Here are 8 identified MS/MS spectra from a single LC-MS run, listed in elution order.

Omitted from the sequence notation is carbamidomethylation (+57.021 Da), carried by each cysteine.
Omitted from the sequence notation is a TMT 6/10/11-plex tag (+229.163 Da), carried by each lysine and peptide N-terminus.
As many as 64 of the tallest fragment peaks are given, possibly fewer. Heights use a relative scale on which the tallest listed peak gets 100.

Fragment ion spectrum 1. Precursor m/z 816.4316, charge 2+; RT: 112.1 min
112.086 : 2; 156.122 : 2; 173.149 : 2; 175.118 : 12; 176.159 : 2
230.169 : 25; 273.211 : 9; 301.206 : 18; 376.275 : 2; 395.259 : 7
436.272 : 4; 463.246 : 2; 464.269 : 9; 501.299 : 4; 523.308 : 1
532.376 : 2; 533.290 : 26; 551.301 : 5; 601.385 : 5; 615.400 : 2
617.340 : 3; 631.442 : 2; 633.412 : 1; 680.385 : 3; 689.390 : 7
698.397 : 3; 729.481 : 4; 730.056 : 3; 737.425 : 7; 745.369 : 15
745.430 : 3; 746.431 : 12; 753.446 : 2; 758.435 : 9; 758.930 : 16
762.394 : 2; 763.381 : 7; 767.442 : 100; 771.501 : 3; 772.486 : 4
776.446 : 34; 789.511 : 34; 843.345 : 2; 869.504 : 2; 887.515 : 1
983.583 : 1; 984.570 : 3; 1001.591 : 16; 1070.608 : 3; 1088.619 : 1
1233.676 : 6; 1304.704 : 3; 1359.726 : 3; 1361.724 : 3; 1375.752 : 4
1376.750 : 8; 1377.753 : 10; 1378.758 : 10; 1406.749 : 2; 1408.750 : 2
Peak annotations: imm(R-NH3) at 112.09 | y1 at 175.12 | cleaved tag at 230.17 | a1 at 273.21 | b1 at 301.21 | y5++ at 395.26 | a2 at 436.27 | b2 at 464.27 | y7++ at 501.30 | y2 at 532.38 | b3-H3PO4 at 533.29 | int(GTVK) at 615.40 | y9-H3PO4++ at 617.34 | y3 at 631.44 | b9-H3PO4++ at 680.39 | b5-H3PO4 at 745.37 | p-H3PO4++ at 767.44 | y5-H2O at 771.50 | y5-NH3 at 772.49 | y5 at 789.51 | b5 at 843.35 | y6-NH3 at 887.52 | y7-H2O at 983.58 | y7-NH3 at 984.57 | y7 at 1001.59 | y8-H3PO4 at 1070.61 | y9-H3PO4 at 1233.68
Putative IDs:
  AYS[Phospho]PDGTVKR	99%
Protein: Uncharacterized protein (CHLRE_04g216000v5, A0A2K3DTQ6)
Neutral mass: 1630.849 Da

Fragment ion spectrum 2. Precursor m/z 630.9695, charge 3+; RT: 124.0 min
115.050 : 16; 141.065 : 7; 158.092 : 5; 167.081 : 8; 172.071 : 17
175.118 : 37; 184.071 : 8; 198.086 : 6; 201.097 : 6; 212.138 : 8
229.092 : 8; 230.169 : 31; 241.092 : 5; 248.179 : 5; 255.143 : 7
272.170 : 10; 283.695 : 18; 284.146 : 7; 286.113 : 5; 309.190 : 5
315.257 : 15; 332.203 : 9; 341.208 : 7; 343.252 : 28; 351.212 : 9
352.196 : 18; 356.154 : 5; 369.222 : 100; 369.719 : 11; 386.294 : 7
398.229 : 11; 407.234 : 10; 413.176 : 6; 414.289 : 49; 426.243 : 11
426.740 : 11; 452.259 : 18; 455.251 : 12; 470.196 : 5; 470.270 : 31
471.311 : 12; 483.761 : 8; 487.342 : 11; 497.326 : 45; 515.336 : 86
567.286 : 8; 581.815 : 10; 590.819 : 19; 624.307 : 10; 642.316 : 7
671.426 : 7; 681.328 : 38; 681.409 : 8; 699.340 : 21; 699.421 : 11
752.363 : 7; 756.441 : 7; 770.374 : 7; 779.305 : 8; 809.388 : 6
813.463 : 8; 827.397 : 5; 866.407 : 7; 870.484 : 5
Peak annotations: int(GG) at 115.05 | y1-NH3 at 158.09 | int(GGG) at 172.07 | y1 at 175.12 | int(GGGG) at 229.09 | cleaved tag at 230.17 | y2-NH3 at 255.14 | y2 at 272.17 | y5-H3PO4++ at 284.15 | a1 at 315.26 | b1 at 343.25 | y3-H2O at 351.21 | y3-NH3 at 352.20 | int(PSGGG) at 356.15 | y3 at 369.22 | a2 at 386.29 | int(PSGGGG) at 413.18 | b2 at 414.29 | y4-H3PO4 at 452.26 | a3 at 487.34 | b3-H2O at 497.33 | b3 at 515.34 | y5-H3PO4 at 567.29 | y6-H3PO4 at 624.31 | a5 at 671.43 | y7-H3PO4 at 681.33 | b5-H2O at 681.41 | b5 at 699.42 | y8-H3PO4 at 752.36 | b6 at 756.44 | y7 at 779.31 | y9-H3PO4 at 809.39 | b7 at 813.46 | y10-H3PO4 at 866.41 | b8 at 870.48
Putative IDs:
  LATPSGGGGGGAGGDT[Phospho]PPR	95%
Protein: Dynein regulatory complex subunit 7 (CHLRE_14g612700v5, A0A2K3CXC4)
Neutral mass: 1889.887 Da

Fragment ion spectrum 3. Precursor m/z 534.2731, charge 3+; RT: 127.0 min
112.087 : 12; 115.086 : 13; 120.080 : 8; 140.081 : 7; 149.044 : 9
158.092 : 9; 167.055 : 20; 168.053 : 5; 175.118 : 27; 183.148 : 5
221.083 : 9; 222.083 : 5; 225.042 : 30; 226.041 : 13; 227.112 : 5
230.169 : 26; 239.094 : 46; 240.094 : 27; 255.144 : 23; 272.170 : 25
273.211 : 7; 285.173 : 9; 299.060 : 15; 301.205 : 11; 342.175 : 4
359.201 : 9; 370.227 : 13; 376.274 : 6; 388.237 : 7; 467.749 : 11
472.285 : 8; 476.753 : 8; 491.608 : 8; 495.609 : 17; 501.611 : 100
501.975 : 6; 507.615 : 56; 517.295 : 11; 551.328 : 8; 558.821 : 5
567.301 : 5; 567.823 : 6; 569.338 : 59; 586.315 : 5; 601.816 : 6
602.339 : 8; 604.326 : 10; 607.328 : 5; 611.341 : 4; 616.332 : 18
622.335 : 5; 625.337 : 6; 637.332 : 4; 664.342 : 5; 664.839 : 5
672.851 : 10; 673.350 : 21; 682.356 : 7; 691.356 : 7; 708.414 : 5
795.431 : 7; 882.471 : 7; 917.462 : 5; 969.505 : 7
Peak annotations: imm(R-NH3) at 112.09 | imm(F) at 120.08 | y1-NH3 at 158.09 | y1 at 175.12 | cleaved tag at 230.17 | y2-NH3 at 255.14 | y2 at 272.17 | a1 at 273.21 | y5++ at 285.17 | b1 at 301.21 | y3-NH3 at 342.18 | y3 at 359.20 | b2-H3PO4 at 370.23 | b7-H3PO4++ at 467.75 | y4 at 472.29 | p-H3PO4+++ at 501.61 | b3-H3PO4 at 517.30 | y5-H2O at 551.33 | y10++ at 567.30 | y5 at 569.34 | y11-H3PO4++ at 601.82 | b4-H3PO4 at 604.33 | b10-H3PO4++ at 616.33 | b5-H3PO4 at 691.36 | y6-NH3 at 708.41 | y8-NH3 at 882.47 | y9-NH3 at 969.51
Putative IDs:
  AS[Phospho]FSSSRPLSPR	85%
  ASFSS[Phospho]SRPLSPR	5%
  ASFS[Phospho]SSRPLSPR	5%
The peaks do not settle the modification site.
Neutral mass: 1599.797 Da

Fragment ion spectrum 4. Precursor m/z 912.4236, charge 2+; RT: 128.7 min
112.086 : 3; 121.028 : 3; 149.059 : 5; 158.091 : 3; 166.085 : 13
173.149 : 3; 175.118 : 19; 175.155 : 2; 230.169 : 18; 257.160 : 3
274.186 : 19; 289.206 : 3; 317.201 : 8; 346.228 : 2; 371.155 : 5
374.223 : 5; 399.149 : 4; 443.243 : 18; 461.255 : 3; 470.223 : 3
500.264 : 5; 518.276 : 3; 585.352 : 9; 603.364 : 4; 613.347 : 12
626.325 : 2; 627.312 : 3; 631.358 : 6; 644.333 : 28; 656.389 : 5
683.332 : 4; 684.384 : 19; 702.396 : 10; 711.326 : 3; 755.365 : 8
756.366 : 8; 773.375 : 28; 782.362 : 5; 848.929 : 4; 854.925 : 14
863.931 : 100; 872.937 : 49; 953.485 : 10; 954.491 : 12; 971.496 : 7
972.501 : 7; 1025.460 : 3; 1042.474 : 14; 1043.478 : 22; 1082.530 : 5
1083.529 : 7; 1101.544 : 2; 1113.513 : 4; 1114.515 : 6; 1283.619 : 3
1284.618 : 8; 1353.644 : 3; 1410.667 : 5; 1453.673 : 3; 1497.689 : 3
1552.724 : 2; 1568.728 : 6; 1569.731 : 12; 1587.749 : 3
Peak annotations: imm(R-NH3) at 112.09 | y1-NH3 at 158.09 | y1 at 175.12 | cleaved tag at 230.17 | y2-NH3 at 257.16 | y2 at 274.19 | a1 at 289.21 | b1 at 317.20 | a2 at 346.23 | int(EPSG) at 371.16 | b2 at 374.22 | int(PGDE) at 399.15 | b3-H3PO4 at 443.24 | int(PSGEV) at 470.22 | b4-H3PO4 at 500.26 | b5-H3PO4 at 613.35 | y6-H2O at 626.33 | y6-NH3 at 627.31 | y6 at 644.33 | a5 at 683.33 | b6-H3PO4 at 684.38 | b5 at 711.33 | y7-H2O at 755.37 | y7 at 773.38 | b6 at 782.36 | b9-H3PO4 at 953.49 | b9-H3PO4 isotope at 954.49 | y10 at 1042.47 | b10-H3PO4 at 1082.53 | y11 at 1113.51 | y13 at 1283.62
Putative IDs:
  SGS[Phospho]GLAPGDEPSGEVR	99%
Protein: Uncharacterized protein (CHLRE_01g019900v5, A0A2K3E5Z8)
Neutral mass: 1822.833 Da

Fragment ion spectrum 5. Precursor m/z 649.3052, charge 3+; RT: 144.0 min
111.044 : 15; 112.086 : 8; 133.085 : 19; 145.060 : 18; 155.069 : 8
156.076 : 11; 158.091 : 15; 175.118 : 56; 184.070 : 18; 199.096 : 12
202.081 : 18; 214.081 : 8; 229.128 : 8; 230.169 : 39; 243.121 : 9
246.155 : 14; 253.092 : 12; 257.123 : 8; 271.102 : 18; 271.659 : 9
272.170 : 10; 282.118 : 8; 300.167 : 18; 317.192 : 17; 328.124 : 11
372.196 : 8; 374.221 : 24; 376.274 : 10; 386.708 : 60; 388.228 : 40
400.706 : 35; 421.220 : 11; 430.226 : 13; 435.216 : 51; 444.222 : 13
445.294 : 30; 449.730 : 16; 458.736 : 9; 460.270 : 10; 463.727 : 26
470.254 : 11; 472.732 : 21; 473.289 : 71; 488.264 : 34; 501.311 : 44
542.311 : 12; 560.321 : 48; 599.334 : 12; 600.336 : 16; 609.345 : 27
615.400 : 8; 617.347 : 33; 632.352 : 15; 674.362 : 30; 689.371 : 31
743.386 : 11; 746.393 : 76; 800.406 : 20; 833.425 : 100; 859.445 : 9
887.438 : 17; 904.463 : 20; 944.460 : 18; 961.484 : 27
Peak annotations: imm(R-NH3) at 112.09 | int(SG) at 145.06 | y1-NH3 at 158.09 | y1 at 175.12 | int(SGG-H2O) at 184.07 | int(SGG) at 202.08 | y2-NH3 at 229.13 | cleaved tag at 230.17 | y2 at 246.16 | y3-NH3 at 300.17 | y3 at 317.19 | b2 at 374.22 | y4 at 388.23 | y10-NH3++ at 444.22 | a3 at 445.29 | y11-NH3++ at 472.73 | b3 at 473.29 | y5 at 501.31 | b4-H2O at 542.31 | b4 at 560.32 | b5-H2O at 599.33 | b5 at 617.35 | y6 at 632.35 | b6 at 674.36 | y7 at 689.37 | b7-H3PO4 at 743.39 | y8 at 746.39 | b8-H3PO4 at 800.41 | y9 at 833.43 | b9-H3PO4 at 887.44 | y10 at 904.46 | b10-H3PO4 at 944.46 | y11 at 961.48
Putative IDs:
  SGVSGGS[Phospho]GSGASGGMLAAAR	98%
Protein: Ion transport domain-containing protein (CHLRE_02g112200v5, A0A2K3E314)
Neutral mass: 1944.894 Da

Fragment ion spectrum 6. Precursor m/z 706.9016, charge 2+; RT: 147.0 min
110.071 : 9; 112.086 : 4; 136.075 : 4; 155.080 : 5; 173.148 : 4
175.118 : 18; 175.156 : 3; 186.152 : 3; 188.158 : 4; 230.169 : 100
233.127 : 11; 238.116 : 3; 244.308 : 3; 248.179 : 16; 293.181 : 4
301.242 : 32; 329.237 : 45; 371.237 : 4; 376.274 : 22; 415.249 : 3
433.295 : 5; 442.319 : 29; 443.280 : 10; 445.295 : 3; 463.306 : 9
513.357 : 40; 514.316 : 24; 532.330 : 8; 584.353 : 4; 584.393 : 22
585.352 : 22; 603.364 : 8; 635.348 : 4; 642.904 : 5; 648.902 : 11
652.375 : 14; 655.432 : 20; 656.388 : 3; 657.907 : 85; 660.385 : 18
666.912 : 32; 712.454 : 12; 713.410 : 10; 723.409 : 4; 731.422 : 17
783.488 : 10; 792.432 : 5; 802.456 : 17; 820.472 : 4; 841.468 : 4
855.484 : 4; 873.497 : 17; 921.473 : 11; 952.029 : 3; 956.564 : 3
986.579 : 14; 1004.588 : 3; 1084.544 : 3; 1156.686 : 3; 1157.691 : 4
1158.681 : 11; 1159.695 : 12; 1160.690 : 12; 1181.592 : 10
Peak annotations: cleaved tag at 230.17 | a1 at 301.24 | b1 at 329.24 | y1 at 376.27 | b2 at 442.32 | y2-H2O at 445.30 | y2 at 463.31 | b3 at 513.36 | y3-H3PO4 at 532.33 | b4 at 584.39 | y4-H3PO4 at 603.36 | b5 at 655.43 | p-H3PO4++ at 657.91 | y5-H3PO4 at 660.39 | b6 at 712.45 | y6-H3PO4 at 731.42 | b7 at 783.49 | y7-H3PO4 at 802.46 | y8-H3PO4 at 873.50 | y9-H3PO4 at 986.58 | y9 at 1084.54
Putative IDs:
  VLAAAGAS[Phospho]SK	90%
  VLAAAGASS[Phospho]K	5%
The peaks do not settle the modification site.
Protein: Uncharacterized protein (CHLRE_16g679700v5, A0A2K3CV68)
Neutral mass: 1411.789 Da

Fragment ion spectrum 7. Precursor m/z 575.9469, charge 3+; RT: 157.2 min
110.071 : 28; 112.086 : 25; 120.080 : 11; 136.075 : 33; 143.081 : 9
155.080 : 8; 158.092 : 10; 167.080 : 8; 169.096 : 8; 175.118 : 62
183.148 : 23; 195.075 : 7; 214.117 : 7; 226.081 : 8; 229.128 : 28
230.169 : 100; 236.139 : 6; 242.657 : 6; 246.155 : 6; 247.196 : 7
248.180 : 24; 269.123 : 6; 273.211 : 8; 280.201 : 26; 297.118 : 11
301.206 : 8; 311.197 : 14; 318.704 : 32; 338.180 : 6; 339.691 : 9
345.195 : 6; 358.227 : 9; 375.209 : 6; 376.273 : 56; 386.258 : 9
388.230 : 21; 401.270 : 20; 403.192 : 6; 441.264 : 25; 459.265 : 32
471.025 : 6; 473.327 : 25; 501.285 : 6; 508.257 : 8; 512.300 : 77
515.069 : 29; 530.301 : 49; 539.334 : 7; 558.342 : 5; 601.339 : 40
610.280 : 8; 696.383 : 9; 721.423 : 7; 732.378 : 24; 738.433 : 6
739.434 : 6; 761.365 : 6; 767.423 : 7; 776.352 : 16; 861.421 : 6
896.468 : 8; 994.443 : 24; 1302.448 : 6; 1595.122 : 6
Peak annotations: imm(R-NH3) at 112.09 | int(AA) at 143.08 | y1-NH3 at 158.09 | int(AP) at 169.10 | y1 at 175.12 | int(AAA) at 214.12 | y2-NH3 at 229.13 | cleaved tag at 230.17 | y2 at 246.16 | a1 at 273.21 | b1 at 301.21 | b2 at 358.23 | y4 at 388.23 | b3-H3PO4 at 441.26 | y5 at 459.27 | b4-H3PO4 at 512.30 | y6 at 530.30 | y7 at 601.34 | b4 at 610.28 | b6-H3PO4 at 696.38 | y8 at 732.38 | b7-H3PO4 at 767.42 | b6-H2O at 776.35 | y9 at 861.42 | b8-H3PO4 at 896.47 | b8 at 994.44
Putative IDs:
  AGT[Phospho]APSAEMAAAAAAR	99%
Protein: Uncharacterized protein (CHLRE_15g636600v5, A0A2K3CWI5)
Neutral mass: 1724.819 Da

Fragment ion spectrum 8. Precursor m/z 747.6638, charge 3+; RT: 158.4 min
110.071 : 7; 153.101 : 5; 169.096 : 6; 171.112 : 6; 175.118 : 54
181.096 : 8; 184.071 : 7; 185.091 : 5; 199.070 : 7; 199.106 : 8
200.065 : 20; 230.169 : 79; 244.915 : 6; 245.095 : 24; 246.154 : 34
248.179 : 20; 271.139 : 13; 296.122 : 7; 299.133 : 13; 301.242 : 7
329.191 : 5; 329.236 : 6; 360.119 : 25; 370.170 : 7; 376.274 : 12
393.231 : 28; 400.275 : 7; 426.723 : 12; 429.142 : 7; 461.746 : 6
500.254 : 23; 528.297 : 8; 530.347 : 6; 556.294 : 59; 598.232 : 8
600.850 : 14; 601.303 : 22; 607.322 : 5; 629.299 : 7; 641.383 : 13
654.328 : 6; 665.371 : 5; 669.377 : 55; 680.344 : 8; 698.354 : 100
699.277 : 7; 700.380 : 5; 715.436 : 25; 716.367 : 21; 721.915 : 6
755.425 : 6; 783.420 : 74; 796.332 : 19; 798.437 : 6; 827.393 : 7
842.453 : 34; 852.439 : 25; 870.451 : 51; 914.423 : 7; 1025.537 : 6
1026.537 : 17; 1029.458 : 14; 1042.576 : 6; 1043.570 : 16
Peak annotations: int(PT-CO) at 171.11 | y1 at 175.12 | int(PT-H2O) at 181.10 | int(SP) at 185.09 | int(PT) at 199.11 | cleaved tag at 230.17 | int(PM[Oxidation]) at 245.10 | y2 at 246.15 | int(NSP) at 299.13 | y3-H3PO4 at 329.19 | int(PM[Oxidation]D) at 360.12 | int(PTGN) at 370.17 | b1 at 393.23 | y5-H3PO4 at 500.25 | a2 at 528.30 | b2 at 556.29 | y5 at 598.23 | y6-H3PO4 at 601.30 | a3 at 641.38 | b3 at 669.38 | y7-H3PO4 at 698.35 | y6 at 699.28 | a4 at 755.43 | b4 at 783.42 | y7 at 796.33 | y8-H3PO4 at 827.39 | a5 at 842.45 | b5-H2O at 852.44 | b5 at 870.45 | y9-H3PO4 at 914.42 | y10-H3PO4 at 1029.46
Putative IDs:
  YYLNSPM[Oxidation]DSEPTGNT[Phospho]AR	99%
Protein: Uncharacterized protein (CHLRE_02g092800v5, A8I9F3)
Neutral mass: 2239.970 Da

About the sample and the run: Taxonomy: Chlamydomonas reinhardtii. Sample details: method: TMT 6-plex, Q Exactive Plus. Digestion enzyme: trypsin. Precursor fragmentation: HCD.